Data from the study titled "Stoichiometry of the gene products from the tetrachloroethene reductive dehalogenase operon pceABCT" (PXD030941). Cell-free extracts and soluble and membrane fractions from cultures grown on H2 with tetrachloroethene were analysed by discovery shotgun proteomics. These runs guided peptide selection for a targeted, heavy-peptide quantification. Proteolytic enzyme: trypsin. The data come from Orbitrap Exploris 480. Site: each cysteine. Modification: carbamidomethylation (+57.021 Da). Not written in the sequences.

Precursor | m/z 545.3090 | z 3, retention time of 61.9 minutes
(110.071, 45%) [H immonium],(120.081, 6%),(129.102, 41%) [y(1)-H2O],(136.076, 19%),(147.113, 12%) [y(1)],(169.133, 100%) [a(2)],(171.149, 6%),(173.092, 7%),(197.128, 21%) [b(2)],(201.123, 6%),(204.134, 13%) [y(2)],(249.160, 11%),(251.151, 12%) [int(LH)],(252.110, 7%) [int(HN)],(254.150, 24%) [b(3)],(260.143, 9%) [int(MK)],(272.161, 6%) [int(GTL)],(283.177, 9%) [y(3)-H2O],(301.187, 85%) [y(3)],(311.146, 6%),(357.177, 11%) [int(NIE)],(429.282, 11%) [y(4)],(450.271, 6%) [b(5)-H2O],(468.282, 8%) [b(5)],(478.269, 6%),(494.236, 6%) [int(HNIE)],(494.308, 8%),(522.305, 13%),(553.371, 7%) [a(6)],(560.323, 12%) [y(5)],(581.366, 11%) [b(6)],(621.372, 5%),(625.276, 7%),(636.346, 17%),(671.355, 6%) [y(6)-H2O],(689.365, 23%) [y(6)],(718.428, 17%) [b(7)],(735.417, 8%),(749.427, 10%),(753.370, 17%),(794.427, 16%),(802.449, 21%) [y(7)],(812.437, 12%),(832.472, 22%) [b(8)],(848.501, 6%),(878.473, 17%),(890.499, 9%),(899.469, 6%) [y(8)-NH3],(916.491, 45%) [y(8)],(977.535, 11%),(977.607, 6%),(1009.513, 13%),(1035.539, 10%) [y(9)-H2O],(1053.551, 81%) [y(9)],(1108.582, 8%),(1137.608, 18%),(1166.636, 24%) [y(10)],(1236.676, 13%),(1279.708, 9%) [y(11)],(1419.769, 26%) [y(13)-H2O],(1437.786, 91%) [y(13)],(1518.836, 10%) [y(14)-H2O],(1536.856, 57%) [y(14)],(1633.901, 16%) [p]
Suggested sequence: PVGTLLHNIEMKPGK
Match confidence: high
Alternatives: nothing close
PTMs: none
Error: +1.8 ppm
Matched intensity: 77%
Bonds covered: 14 of 14
Neutral mass: 1632.905 Da
Peptide ends: one end was not made by the enzyme
Order not shown by the fragments: none